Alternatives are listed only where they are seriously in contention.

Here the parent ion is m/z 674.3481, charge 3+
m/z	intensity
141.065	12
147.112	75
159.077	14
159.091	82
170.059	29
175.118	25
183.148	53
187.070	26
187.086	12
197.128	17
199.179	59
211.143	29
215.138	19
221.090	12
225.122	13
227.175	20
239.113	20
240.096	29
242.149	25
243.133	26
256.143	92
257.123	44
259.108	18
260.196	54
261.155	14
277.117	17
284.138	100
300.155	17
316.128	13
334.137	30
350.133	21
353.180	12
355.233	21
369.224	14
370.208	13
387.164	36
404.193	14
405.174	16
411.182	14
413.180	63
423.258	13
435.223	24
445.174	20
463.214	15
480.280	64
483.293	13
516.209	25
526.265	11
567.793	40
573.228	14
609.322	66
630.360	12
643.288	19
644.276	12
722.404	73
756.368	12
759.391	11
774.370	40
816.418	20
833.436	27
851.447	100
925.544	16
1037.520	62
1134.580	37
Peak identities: y1 at 147.112 | y2 at 260.196 | y3 at 423.258 | y4 at 480.280 | y5 at 609.322 | y6 at 722.404 | y7 at 851.447 | y8 at 1037.520 | y9 at 1134.580 | y9++ at 567.793 | b2 at 227.175 | b3 at 355.233 | b4 at 483.293 | b5 at 630.360 | b7 at 816.418 | y7-H2O at 833.436 | a2 at 199.179 | EG-CO internal at 159.077 | EG internal at 187.070 | EI-CO internal at 215.138 | GY internal at 221.090 | EI-H2O internal at 225.122 | IQ internal at 242.149 | EI internal at 243.133 | PW-CO internal at 256.143 | QQ internal at 257.123 | FE-H2O internal at 259.108 | FE internal at 277.117 | PW internal at 284.138 | IEG internal at 300.155 | WE internal at 316.128 | FEG internal at 334.137 | EGY internal at 350.133 | IQQ internal at 370.208 | QFE-H2O internal at 387.164 | QQF internal at 404.193 | QFE internal at 405.174 | PWE internal at 413.180 | IEGY internal at 463.214 | PWEI internal at 526.265 | imm W at 159.091
Hits:
- LIQQFEGAPWEIEGYLK - confident
Molecular formula: C96H141N21O27
Intensity explained: 76%
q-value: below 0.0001
Neutral mass: 2020.022 Da
Stretches of unproven order: E6-G7

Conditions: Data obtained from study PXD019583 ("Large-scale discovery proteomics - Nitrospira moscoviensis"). The specimen is from Nitrospira moscoviensis. Experimental condition: run type: fraction series; strain: M-1; genome: NZ_CP011801.1; material: cells; medium: NOB mineral salts medium with nitrite; setting: membrane bioreactor, steady state; extract: soluble protein fraction, high pH reversed-phase fractionated; fraction: high pH fraction 6. Enzyme used for proteolysis: trypsin. Instrument = Q Exactive.